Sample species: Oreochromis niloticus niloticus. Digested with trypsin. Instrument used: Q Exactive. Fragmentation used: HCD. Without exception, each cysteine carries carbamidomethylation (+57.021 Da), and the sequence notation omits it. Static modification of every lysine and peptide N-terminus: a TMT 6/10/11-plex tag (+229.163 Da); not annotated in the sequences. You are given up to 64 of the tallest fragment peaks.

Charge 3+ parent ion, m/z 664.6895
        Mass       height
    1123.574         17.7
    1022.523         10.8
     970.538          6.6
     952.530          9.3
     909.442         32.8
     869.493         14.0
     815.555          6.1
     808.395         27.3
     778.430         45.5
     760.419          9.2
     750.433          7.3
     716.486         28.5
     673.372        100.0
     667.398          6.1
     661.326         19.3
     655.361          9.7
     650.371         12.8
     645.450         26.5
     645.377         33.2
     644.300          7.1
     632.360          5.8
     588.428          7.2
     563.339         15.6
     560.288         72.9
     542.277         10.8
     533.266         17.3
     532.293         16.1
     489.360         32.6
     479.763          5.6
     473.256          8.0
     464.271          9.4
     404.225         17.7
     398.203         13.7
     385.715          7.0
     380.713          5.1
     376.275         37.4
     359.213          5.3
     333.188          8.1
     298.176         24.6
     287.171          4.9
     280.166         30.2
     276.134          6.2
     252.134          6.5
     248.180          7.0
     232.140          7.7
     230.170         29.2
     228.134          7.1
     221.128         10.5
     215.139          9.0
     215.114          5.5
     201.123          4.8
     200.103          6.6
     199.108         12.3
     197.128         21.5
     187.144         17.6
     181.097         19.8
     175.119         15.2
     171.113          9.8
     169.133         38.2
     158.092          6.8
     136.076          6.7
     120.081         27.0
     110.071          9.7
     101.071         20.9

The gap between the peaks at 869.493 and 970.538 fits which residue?
The two peaks differ by 101.045; this matches threonine (T), residue mass 101.048.

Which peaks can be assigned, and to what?
175.12 (y(1)), 232.14 (y(2)), 333.19 (y(3)), 404.23 (y(4)), 533.27 (y(5)), 661.33 (y(6)), 808.40 (y(7)), 909.44 (y(8)), 1022.52 (y(9)), 1123.57 (y(10)), 359.21 (b(1)), 473.26 (b(3)), 560.29 (b(4)), 673.37 (b(5)), 869.49 (b(7)), 970.54 (b(8)), 158.09 (y(1)-NH3), 215.11 (y(2)-NH3), 644.30 (y(6)-NH3), 542.28 (b(4)-H2O), 655.36 (b(5)-H2O), 952.53 (b(8)-H2O), 532.29 (a(4)), 645.38 (a(5)), 169.13 (int(PV-CO)), 187.14 (int(TL-CO)), 197.13 (int(PV)), 201.12 (int(SI)), 215.14 (int(TL)), 276.13 (int(FQ)), 280.17 (int(SIP-H2O)), 298.18 (int(SIP)), 101.07 (imm Q), 120.08 (imm F), 230.17 (whole tag)

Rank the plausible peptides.
EGGSIPVTLTFQEATGR, 0.99
Apparently also in the isolation window: FSVSQPTAQVAGVLK (3+, m/z 664.06): 376.28 (y(1)), 464.27 (b(2)), 489.36 (y(2)), 563.34 (b(3)), 588.43 (y(3)), 645.45 (y(4)), 650.37 (b(4)), 716.49 (y(5)), 778.43 (b(5)), 815.56 (y(6))